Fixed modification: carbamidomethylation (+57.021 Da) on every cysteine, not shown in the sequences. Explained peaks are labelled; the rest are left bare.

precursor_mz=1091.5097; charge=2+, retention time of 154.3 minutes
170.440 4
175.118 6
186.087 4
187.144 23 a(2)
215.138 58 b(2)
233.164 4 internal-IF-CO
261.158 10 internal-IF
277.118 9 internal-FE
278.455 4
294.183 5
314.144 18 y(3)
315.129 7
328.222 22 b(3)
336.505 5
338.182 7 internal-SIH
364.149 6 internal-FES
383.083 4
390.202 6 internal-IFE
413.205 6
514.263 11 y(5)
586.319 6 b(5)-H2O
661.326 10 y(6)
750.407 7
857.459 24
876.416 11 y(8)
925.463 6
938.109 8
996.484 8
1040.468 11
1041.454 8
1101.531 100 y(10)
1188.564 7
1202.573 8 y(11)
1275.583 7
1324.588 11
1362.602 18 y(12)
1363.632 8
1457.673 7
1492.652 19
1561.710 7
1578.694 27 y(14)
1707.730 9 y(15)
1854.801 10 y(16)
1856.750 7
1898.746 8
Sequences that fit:
- TLIFESECTPQSQFSIHAS | 99%
Modifications: only the fixed ones | Molecular formula: C95H144N24O33S | Calculated mass: 2181.0048 Da | Precursor mass error: +0.0 ppm | Bond coverage: 11 of 18 | From protein: tRNA (guanine(27)-N(2))-dimethyltransferase (TRMT1L, Q7Z2T5) | Position in protein: 562-580 | Neutral mass: 2181.005 Da | Order taken from the database: T1-L2, S6-E7, P10-Q11, S12-Q13, S15-I16, H17-S19

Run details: The material is from Homo sapiens. Sample details: strain: K562; treatment: none (nuclear proteome); extract: nuclear extract, FASP digest; method: label-free, SAX fractionation; fraction: SAX pH 6. Tandem mass spectra were obtained by HCD.